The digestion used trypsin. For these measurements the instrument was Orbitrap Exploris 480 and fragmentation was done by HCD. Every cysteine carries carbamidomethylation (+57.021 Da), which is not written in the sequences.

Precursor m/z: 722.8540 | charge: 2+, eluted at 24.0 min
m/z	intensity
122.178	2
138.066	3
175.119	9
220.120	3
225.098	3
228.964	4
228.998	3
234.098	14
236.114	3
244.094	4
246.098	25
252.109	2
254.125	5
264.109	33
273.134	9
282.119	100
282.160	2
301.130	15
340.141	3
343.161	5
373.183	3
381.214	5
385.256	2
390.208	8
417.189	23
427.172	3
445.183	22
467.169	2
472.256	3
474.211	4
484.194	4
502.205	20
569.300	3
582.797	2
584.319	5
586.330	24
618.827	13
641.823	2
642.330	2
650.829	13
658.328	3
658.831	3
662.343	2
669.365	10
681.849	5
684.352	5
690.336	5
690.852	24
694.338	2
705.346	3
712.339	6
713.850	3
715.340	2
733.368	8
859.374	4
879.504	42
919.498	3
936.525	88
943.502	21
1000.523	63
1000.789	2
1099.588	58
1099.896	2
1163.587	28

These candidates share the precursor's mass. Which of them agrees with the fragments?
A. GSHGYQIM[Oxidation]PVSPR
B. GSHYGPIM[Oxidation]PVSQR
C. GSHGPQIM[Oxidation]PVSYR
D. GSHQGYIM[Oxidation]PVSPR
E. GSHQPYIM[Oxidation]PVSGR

Answer: B
Count the b and y ions that match: 8 for A, 15 for B, 5 for C, 5 for D and 5 for E.

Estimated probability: 99%
What each peak is:
175.119	y1 +R
390.208	y3 +SQ
586.330	y5 +PV
733.368	y6 +M[Oxidation]
943.502	y8 +PI
472.256	y8²⁺
1000.523	y9 +G
1163.587	y10 +Y
650.829	y11²⁺ +H
694.338	y12²⁺ +S
282.119	b3 +GSH
445.183	b4 +Y
502.205	b5 +G
712.339	b7 +PI
859.374	b8 +M[Oxidation]
373.183	y3-NH3
569.300	y5-NH3
669.365	y6-CH4SO
879.504	y8-CH4SO
936.525	y9-CH4SO
1099.588	y10-CH4SO
618.827	y11-CH4SO²⁺
641.823	y11-H2O²⁺
662.343	y12-CH4SO²⁺
264.109	b3-H2O
427.172	b4-H2O
484.194	b5-H2O
254.125	a3
417.189	a4
474.211	a5
690.852	precursor-CH4SO²⁺
713.850	precursor-H2O²⁺
225.098	SH internal
273.134	HY-CO internal
301.130	HY internal
642.330	y11-H2O²⁺ iso1